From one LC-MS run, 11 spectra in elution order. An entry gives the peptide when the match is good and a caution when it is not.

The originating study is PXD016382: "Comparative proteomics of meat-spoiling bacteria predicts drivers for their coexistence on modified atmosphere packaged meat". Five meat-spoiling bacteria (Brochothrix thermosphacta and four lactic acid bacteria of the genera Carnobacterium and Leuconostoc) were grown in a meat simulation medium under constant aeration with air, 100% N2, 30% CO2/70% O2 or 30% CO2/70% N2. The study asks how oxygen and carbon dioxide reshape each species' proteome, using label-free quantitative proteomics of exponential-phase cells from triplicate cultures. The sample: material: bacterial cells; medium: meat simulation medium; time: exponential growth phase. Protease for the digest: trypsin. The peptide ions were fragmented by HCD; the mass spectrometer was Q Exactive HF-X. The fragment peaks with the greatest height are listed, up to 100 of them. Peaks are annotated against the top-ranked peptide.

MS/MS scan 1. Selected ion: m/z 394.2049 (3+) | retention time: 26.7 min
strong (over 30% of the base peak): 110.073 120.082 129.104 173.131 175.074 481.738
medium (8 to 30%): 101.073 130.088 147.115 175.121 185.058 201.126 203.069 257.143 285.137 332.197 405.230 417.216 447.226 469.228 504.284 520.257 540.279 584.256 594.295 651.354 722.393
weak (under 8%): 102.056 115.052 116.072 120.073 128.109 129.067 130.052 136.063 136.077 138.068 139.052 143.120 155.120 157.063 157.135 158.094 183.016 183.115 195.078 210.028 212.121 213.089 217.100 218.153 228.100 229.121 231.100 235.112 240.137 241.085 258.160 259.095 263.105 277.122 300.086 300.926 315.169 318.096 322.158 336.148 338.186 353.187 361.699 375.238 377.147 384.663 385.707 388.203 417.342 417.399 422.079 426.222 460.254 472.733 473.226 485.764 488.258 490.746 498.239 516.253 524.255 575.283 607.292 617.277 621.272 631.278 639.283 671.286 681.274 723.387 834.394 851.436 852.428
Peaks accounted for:
147.115 y1
218.153 y2
332.197 y3
447.226 y4
594.295 y5
722.393 y6
361.699 y6 2+
851.436 y7
426.222 y7 2+
490.746 y8 2+
540.279 y9 2+
201.126 b2
129.104 y1-H2O
130.088 y1-NH3
315.169 y3-NH3
353.187 y6-NH3 2+
417.216 y7-H2O 2+
481.738 y8-H2O 2+
183.115 b2-H2O
473.226 b8-H2O 2+
173.131 a2
388.203 parent-H2O 3+
377.147 int. FDN
102.056 immonium E
120.082 immonium F
Sequence: TVEEKFDNAK (prob. 0.99)
Modifications: none
Chemical formula: C51H81N13O19
Bond coverage: 9 of 9

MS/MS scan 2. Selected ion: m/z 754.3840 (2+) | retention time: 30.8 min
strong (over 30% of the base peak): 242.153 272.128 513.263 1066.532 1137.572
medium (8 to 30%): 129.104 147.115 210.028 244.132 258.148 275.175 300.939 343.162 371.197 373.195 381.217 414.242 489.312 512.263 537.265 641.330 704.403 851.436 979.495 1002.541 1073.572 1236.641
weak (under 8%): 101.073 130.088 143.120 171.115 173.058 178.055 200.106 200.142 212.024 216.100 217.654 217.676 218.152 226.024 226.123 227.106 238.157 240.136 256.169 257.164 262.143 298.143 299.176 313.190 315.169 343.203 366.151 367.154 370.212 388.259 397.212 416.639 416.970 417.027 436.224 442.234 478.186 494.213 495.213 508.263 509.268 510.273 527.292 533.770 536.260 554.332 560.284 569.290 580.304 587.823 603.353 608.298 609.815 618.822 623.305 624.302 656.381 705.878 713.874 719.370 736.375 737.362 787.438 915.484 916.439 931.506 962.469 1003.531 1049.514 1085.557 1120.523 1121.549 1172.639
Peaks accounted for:
147.115 y1
275.175 y2
388.259 y3
489.312 y4
603.353 y5
704.403 y6
851.436 y7
979.495 y8
1066.532 y9
533.770 y9 2+
1137.572 y10
569.290 y10 2+
1236.641 y11
618.822 y11 2+
173.058 b2
272.128 b3
371.197 b4
442.234 b5
129.104 y1-H2O
130.088 y1-NH3
257.164 y2-H2O
258.148 y2-NH3
787.438 y7-CH4SO
962.469 y8-NH3
1049.514 y9-NH3
1073.572 y10-CH4SO
560.284 y10-H2O 2+
1172.639 y11-CH4SO
609.815 y11-H2O 2+
244.132 a3
343.203 a4
414.242 a5
143.120 int. VA-CO
171.115 int. VA
216.100 int. SQ
242.153 int. IQ
256.169 int. GVV
101.073 immonium Q
Sequence: DGVVASQM[Oxidation]TNTIQK (prob. 0.99)
Modifications: oxidation on M8
Chemical formula: C61H106N18O24S
Bond coverage: 12 of 13

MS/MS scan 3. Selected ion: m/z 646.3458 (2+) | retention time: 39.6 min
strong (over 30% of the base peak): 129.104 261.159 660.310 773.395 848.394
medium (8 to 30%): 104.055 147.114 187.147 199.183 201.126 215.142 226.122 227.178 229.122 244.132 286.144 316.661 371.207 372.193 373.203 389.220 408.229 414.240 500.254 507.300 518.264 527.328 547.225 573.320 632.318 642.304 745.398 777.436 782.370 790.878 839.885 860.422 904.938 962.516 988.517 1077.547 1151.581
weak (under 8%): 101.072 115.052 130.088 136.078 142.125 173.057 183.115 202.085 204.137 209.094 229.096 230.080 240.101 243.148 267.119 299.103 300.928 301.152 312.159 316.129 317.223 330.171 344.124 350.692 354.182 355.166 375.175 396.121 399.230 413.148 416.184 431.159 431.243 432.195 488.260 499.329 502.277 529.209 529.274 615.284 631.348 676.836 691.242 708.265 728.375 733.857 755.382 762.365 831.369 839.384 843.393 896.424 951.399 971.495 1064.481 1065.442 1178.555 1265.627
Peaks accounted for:
147.114 y1
408.229 y3
507.300 y4
777.436 y7
389.220 y7 2+
962.516 y9
1077.547 y10
215.142 b2
330.171 b3
129.104 y1-H2O
130.088 y1-NH3
312.159 b3-H2O
187.147 a2
101.072 immonium Q
Sequence: LTDGQGNVVNFK (prob. 0.70) / LTDGQGNVVFNK (prob. 0.20)
The order of two neighbouring residues is in doubt.
Probable second peptide in the scan: MDKGDIIIDGGNSNYKDNLEQNK [z=4] - y2 261.159, b3 375.175, b4 432.195, y4 518.264, b5 547.225, y5 631.348, b6 660.310, y6 745.398, b7 773.395, y7 860.422, y8 988.517, y9 1151.581, y10 1265.627

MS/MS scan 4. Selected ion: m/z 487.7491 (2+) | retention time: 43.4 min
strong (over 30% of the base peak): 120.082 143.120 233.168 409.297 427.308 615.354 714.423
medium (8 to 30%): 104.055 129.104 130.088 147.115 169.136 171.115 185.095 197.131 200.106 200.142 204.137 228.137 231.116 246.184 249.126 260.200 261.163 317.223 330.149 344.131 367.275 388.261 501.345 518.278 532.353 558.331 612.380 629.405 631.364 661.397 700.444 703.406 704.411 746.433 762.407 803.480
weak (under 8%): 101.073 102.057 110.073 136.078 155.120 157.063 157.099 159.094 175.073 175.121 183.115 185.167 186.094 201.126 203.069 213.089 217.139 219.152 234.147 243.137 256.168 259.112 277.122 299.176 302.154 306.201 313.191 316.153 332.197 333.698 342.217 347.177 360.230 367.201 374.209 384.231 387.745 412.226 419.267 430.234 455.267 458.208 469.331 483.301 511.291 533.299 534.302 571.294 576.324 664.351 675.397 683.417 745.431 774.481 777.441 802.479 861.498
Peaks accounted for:
147.115 y1
204.137 y2
332.197 y3
518.278 y4
631.364 y5
762.407 y6
430.234 y7 2+
213.089 b2
344.131 b3
129.104 y1-H2O
130.088 y1-NH3
185.095 a2
101.073 immonium Q
104.055 immonium M
159.094 immonium W
Sequence: DPMIWQGK (prob. 0.90)
Modifications: none
Chemical formula: C44H67N11O12S
Bond coverage: 7 of 7

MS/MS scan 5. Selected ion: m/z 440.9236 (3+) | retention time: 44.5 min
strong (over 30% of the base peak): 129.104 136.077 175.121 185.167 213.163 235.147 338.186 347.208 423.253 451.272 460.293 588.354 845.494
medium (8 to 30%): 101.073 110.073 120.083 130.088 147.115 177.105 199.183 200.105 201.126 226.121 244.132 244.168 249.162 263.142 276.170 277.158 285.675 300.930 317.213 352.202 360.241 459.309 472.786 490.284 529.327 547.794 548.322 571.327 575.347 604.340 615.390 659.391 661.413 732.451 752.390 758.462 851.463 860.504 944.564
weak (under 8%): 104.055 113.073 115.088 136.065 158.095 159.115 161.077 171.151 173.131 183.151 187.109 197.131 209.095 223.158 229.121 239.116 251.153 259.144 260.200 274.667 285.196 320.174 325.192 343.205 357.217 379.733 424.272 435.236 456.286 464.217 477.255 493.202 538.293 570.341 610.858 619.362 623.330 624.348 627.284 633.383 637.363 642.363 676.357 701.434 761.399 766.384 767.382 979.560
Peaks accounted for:
147.115 y1
260.200 y2
538.293 y4
637.363 y5
752.390 y6
851.463 y7
979.560 y8
490.284 y8 2+
547.794 y9 2+
604.340 y10 2+
129.104 y1-H2O
130.088 y1-NH3
199.183 a2
136.077 immonium Y
Sequence: ILDKVDVDYIK (prob. 0.99)
Modifications: none
Chemical formula: C61H101N13O19
Bond coverage: 9 of 10

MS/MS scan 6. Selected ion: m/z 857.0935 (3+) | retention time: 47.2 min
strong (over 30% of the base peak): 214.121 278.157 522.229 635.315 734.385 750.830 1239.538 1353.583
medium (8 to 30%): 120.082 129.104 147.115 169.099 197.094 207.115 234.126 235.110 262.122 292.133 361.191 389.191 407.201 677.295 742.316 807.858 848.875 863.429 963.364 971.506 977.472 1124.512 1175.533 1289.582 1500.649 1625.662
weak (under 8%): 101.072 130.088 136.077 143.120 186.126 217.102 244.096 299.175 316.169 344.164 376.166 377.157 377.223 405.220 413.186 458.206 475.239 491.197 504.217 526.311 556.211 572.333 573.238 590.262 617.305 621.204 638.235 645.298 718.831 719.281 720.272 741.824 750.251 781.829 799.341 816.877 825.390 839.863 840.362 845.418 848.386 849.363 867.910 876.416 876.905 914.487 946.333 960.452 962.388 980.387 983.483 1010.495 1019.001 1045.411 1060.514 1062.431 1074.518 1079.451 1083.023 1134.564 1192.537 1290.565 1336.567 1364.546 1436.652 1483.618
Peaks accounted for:
147.115 y1
526.311 y4
914.487 y7
971.506 y8
1134.564 y9
876.416 y15 2+
983.483 y17 2+
1019.001 y18 2+
1083.023 y19 2+
235.110 b2
292.133 b3
405.220 b4
129.104 y1-H2O
130.088 y1-NH3
867.910 y15-NH3 2+
1010.495 y18-NH3 2+
1074.518 y19-NH3 2+
217.102 b2-H2O
207.115 a2
377.223 a4
101.072 immonium Q
120.082 immonium F
136.077 immonium Y
Sequence: SFGLQATISNTSNNYGPYQHIEK (prob. 0.90)
Modifications: none
Chemical formula: C113H169N31O38
Bond coverage: 11 of 22
Probable second peptide in the scan: VNFNDM[Oxidation]NEVIDEMK [z=2] - b2 214.121, y2 278.157, b3 361.191, y3 407.201, b4 475.239, y4 522.229, b5 590.262, y5 635.315, y6 734.385, y7 863.429, y8 977.472, b8 980.387, y9 1124.512, y10 1239.538, y11 1353.583, y12 1500.649

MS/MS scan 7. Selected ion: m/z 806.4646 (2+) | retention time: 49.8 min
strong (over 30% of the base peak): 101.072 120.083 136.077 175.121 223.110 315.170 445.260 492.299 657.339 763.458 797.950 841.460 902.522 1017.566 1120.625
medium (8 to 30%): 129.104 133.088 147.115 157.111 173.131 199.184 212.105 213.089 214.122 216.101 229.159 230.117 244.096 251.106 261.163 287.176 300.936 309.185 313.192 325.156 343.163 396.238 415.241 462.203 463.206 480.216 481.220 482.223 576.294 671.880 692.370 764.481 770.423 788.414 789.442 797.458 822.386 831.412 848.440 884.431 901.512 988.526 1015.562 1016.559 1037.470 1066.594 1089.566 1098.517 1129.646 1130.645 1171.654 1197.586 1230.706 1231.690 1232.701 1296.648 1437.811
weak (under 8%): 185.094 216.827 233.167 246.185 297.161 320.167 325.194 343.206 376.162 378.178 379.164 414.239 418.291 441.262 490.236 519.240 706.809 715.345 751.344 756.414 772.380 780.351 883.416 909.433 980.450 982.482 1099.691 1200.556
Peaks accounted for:
175.121 y1
492.299 y4
848.440 y8
1171.654 y11
441.262 b4
764.481 b7
1120.625 b11
1437.811 b14
157.111 y1-H2O
831.412 y8-NH3
797.458 parent-H2O 2+
797.950 parent-NH3 2+
120.083 immonium F
Sequence: RANVPIIPGSDGFIR (prob. 0.90)
Modifications: none
Chemical formula: C72H118N22O20
Bond coverage: 4 of 14

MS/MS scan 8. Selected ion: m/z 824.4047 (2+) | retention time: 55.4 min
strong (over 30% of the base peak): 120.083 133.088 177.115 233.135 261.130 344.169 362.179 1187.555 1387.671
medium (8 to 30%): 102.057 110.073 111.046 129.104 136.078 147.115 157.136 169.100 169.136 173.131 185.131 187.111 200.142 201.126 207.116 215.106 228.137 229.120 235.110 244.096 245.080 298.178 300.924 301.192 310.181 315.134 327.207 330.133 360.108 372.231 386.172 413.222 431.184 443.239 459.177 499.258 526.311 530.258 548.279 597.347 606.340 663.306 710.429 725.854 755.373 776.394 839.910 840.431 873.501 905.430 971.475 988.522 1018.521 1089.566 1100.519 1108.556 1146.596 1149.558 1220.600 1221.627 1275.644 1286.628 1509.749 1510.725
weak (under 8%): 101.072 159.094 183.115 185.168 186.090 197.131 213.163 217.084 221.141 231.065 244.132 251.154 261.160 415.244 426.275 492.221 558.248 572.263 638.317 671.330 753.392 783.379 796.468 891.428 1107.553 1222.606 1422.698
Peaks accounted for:
147.115 y1
301.192 y3
372.231 y4
606.340 y6
753.392 y7
840.431 y8
971.475 y9
1100.519 y10
1187.555 y11
1286.628 y12
1387.671 y13
261.130 b2
362.179 b3
548.279 b5
129.104 y1-H2O
197.131 b2-CH4SO
298.178 b3-CH4SO
344.169 b3-H2O
443.239 b4-H2O
233.135 a2
102.057 immonium E
120.083 immonium F
Sequence: M[Oxidation]ITVSEMSFSFAGPK (prob. 0.99)
Modifications: oxidation on M1
Chemical formula: C73H114N16O23S2
Bond coverage: 11 of 14

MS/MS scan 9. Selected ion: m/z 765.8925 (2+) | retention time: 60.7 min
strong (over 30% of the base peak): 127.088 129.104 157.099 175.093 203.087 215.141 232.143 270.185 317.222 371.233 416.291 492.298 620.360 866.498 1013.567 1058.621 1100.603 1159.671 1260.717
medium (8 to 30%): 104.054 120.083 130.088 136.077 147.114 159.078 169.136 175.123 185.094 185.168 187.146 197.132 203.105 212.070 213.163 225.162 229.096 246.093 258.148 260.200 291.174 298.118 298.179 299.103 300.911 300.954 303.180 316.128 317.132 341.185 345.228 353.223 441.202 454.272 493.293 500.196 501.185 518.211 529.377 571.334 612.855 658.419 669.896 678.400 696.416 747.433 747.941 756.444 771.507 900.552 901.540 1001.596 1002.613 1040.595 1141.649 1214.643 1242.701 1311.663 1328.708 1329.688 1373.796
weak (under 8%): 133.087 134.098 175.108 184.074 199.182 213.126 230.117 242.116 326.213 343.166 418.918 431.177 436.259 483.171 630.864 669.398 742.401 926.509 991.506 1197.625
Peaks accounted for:
175.123 y1
232.143 y2
345.228 y3
492.298 y4
620.360 y5
866.498 y7
1013.567 y8
1100.603 y9
1214.643 y10
203.087 b2
317.132 b3
431.177 b4
518.211 b5
1197.625 y10-NH3
1311.663 y11-NH3
500.196 b5-H2O
501.185 b5-NH3
175.093 a2
298.118 int. NNS-H2O
316.128 int. NNS
104.054 immonium M
120.083 immonium F
Sequence: AMNNSFVFQFIGR (prob. 0.99)
Modifications: none
Chemical formula: C70H103N19O18S
Bond coverage: 10 of 12
Probable second peptide in the scan: GVLTTGTEIEIVGLK [z=2] - y1 147.114, b2 157.099, y2 260.200, b3 270.185, y3 317.222, b4 371.233, y4 416.291, y5 529.377, y6 658.419, y7 771.507, y8 900.552, y9 1001.596, y10 1058.621, y11 1159.671, y12 1260.717, y13 1373.796

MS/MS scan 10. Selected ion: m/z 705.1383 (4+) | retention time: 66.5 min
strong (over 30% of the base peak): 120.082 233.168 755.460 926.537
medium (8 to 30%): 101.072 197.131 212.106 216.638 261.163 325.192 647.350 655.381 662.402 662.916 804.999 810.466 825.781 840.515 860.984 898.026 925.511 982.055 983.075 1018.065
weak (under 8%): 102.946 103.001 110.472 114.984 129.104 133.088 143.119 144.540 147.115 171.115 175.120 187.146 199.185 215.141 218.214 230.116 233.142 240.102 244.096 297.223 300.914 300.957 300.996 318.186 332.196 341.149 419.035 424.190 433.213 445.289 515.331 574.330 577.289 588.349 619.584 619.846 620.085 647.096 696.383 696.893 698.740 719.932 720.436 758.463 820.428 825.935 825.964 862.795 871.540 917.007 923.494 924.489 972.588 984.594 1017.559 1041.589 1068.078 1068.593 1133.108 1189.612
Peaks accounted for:
175.120 y1
515.331 y5
662.402 y6
1041.589 y9
696.893 y12 2+
810.466 y15 2+
860.984 y16 2+
574.330 y16 3+
925.511 y17 2+
982.055 y18 2+
1017.559 y19 2+
1068.078 y20 2+
1189.612 y22 2+
825.781 y23 3+
619.584 y23 4+
215.141 b2
758.463 y7-NH3
619.846 y11-NH3 2+
917.007 y17-NH3 2+
197.131 b2-H2O
325.192 b3-H2O
187.146 a2
341.149 int. PNE
101.072 immonium Q
120.082 immonium F
1018.065 y19 2+ isotope
Sequence: LTQPNETAIETGGLHTLEHLFAGLVR (prob. 0.99)
Modifications: none
Chemical formula: C125H201N35O39
Bond coverage: 14 of 25
Probable second peptide in the scan: FLGDAVANPVRPFVAIIGGAK [z=3] - y1 147.115, b2 261.163, b3 318.186, y4 332.196, b4 433.213, y10 972.588

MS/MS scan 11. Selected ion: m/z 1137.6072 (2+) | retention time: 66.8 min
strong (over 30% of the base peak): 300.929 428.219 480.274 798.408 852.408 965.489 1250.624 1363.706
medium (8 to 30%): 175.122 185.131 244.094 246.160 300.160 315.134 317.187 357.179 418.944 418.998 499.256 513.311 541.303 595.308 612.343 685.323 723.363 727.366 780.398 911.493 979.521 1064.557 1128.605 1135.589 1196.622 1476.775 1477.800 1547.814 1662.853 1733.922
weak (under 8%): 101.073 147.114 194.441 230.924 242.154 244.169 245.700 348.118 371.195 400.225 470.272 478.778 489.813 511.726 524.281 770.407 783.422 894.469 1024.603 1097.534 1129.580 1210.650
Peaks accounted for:
175.122 y1
246.160 y2
480.274 y4
723.363 y6
852.408 y7
965.489 y8
1064.557 y9
1135.589 y10
1250.624 y11
1363.706 y12
1476.775 y13
1547.814 y14
1662.853 y15
1733.922 y16
185.131 b2
300.160 b3
428.219 b4
541.303 b5
612.343 b6
727.366 b7
798.408 b8
911.493 b9
1210.650 b12
979.521 y18-NH3 2+
524.281 b5-NH3
595.308 b6-NH3
780.398 b8-H2O
894.469 b9-NH3
400.225 a4
513.311 a5
770.407 a8
1128.605 parent-H2O 2+
242.154 int. QI
244.094 int. DQ
315.134 int. ADQ
357.179 int. DQI
371.195 int. LEQ
101.073 immonium Q
Sequence: IADQIADAILDAVLEQDPHAR (prob. 0.99)
Modifications: none
Chemical formula: C98H160N28O34
Bond coverage: 17 of 20